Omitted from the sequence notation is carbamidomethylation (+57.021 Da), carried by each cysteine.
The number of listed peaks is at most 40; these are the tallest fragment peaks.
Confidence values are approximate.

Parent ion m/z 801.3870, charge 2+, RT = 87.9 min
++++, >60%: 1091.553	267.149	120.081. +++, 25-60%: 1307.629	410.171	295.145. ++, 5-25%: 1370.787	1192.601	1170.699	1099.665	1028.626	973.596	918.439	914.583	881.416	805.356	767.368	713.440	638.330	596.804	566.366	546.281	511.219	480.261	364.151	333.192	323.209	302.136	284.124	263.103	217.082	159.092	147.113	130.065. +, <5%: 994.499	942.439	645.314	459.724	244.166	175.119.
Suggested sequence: FFDTPLNEGTFWK
P(correct): 99%
Modified residues: none
Calculated monoisotopic mass: 1600.7562 Da
Error: +2.0 ppm
Bond coverage: 10 of 12
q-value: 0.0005
Precursor neutral mass: 1600.759 Da
Residues the ladder does not order: G9-T10
Fragment assignments:
mz,ion
147.113,y1
333.192,y2
480.261,y3
638.330,y5
767.368,y6
881.416,y7
994.499,y8
1091.553,y9
546.281,y9++
1192.601,y10
596.804,y10++
1307.629,y11
295.145,b2
410.171,b3
511.219,b4
645.314,y11-H2O++
267.149,a2
217.082,int. DT
263.103,int. FD
364.151,int. FDT
120.081,imm F
159.092,imm W

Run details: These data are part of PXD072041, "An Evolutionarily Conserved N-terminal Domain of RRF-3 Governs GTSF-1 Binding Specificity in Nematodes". Species listed for the study: Caenorhabditis briggsae and Pristionchus pacificus. Experimental condition: material: whole animals (gravid adults); genotype: wild type; treatment: IgG control (rabbit IgG); time: adult; extract: immunoprecipitation. The protein sample was treated with trypsin for digestion. Acquisition: HCD on Q Exactive Plus.